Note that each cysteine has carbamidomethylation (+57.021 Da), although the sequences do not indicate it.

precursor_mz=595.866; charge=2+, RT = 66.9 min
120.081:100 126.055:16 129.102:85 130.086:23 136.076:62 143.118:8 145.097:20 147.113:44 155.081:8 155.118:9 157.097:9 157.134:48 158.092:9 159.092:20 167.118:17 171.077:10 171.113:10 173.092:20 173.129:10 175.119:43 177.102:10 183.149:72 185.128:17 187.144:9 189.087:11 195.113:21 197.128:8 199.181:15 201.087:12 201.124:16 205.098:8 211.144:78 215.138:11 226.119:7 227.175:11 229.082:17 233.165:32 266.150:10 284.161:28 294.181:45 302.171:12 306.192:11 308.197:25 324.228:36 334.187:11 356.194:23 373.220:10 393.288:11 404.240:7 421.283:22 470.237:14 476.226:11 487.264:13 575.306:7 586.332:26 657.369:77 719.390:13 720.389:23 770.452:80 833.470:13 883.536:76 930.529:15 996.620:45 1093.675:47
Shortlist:
1. PPLLIAVNPTR - 0.99
Elemental formula: C55H95N15O14
Bond coverage: 9 of 10
Observed mass: 1189.717 Da
Order taken from the database: P9-T10
Peak annotations:
120.081 100 none
126.055 16 none
129.102 85 none
130.086 23 none
136.076 62 none
143.118 8 none
145.097 20 none
147.113 44 none
155.081 8 none
155.118 9 none
157.097 9 none
157.134 48 none
158.092 9 y1-NH3
159.092 20 none
167.118 17 a2
171.077 10 none
171.113 10 none
173.092 20 none
173.129 10 none
175.119 43 y1
177.102 10 b2-H2O
183.149 72 none
185.128 17 none
187.144 9 none
189.087 11 none
195.113 21 b2
197.128 8 none
199.181 15 none
201.087 12 none
201.124 16 none
205.098 8 none
211.144 78 none
215.138 11 none
226.119 7 none
227.175 11 none
229.082 17 none
233.165 32 none
266.150 10 none
284.161 28 none
294.181 45 none
302.171 12 none
306.192 11 none
308.197 25 b3
324.228 36 internal-PLL
334.187 11 none
356.194 23 y3-NH3
373.220 10 y3
393.288 11 a4
404.240 7 none
421.283 22 b4
470.237 14 y4-NH3
476.226 11 none
487.264 13 y4
575.306 7 none
586.332 26 y5
657.369 77 y6
719.390 13 none
720.389 23 none
770.452 80 y7
833.470 13 none
883.536 76 y8
930.529 15 none
996.620 45 y9
1093.675 47 y10

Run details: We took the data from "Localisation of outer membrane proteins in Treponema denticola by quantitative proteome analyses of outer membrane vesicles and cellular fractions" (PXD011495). Organism of origin: Treponema denticola ATCC 35405. Sample details: strain: ATCC 35405. Digestion was done with trypsin. Instrument for these spectra: Q Exactive.